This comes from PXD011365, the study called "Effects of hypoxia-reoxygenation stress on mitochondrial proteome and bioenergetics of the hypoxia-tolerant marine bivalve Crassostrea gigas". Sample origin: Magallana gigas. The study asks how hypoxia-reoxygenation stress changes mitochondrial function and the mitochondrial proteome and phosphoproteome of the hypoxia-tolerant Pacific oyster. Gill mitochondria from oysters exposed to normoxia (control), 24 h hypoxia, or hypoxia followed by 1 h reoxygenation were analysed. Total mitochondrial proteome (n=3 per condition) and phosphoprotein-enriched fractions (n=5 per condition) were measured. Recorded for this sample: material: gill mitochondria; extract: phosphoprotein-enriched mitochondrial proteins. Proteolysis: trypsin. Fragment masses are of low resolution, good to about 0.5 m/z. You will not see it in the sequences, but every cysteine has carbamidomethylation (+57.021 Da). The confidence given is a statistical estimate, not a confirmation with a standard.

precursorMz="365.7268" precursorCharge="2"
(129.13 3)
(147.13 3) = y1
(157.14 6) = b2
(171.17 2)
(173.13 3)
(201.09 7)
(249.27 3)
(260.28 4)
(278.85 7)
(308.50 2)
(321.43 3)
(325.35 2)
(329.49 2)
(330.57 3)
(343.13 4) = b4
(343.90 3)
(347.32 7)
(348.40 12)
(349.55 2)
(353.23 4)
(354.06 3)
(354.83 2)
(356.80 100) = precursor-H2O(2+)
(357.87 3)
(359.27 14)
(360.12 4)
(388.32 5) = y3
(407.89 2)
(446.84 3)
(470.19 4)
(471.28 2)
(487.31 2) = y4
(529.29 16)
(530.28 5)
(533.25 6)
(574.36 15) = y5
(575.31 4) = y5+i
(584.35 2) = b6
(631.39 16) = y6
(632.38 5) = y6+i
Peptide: VGSVLQK [95%]
Modified residues: none
Monoisotopic mass: 729.4385 Da
Precursor mass error: +0.8 ppm
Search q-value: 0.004
Measured neutral mass: 729.439 Da
Stretches of unproven order: L5-Q6